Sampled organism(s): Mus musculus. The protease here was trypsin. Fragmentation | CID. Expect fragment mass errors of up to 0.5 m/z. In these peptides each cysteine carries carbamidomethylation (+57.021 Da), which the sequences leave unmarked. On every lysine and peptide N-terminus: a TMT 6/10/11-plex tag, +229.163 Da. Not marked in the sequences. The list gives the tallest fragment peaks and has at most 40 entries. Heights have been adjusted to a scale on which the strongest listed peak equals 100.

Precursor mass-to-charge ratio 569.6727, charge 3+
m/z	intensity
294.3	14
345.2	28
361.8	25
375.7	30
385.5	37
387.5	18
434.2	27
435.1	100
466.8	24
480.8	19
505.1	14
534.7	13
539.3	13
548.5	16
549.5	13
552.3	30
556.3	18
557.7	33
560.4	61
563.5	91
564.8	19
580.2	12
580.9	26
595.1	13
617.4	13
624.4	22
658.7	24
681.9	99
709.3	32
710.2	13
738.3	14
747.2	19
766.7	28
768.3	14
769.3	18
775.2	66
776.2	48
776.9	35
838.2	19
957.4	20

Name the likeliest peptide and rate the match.
KYPICIELGR, probability 99%

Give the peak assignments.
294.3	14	y5²⁺ or b1²⁺
345.2	28	y3
361.8	25	n/a
375.7	30	b2²⁺
385.5	37	n/a
387.5	18	n/a
434.2	27	n/a
435.1	100	n/a
466.8	24	n/a
480.8	19	b4²⁺
505.1	14	n/a
534.7	13	n/a
539.3	13	n/a
548.5	16	n/a
549.5	13	n/a
552.3	30	n/a
556.3	18	n/a
557.7	33	n/a
560.4	61	y9²⁺ or b5²⁺
563.5	91	prec-H2O³⁺
564.8	19	n/a
580.2	12	n/a
580.9	26	n/a
595.1	13	n/a
617.4	13	b6²⁺
624.4	22	n/a
658.7	24	n/a
681.9	99	b7²⁺
709.3	32	n/a
710.2	13	n/a
738.3	14	b8²⁺
747.2	19	y6
766.7	28	b9²⁺
768.3	14	n/a
769.3	18	n/a
775.2	66	n/a
776.2	48	n/a
776.9	35	n/a
838.2	19	n/a
957.4	20	y8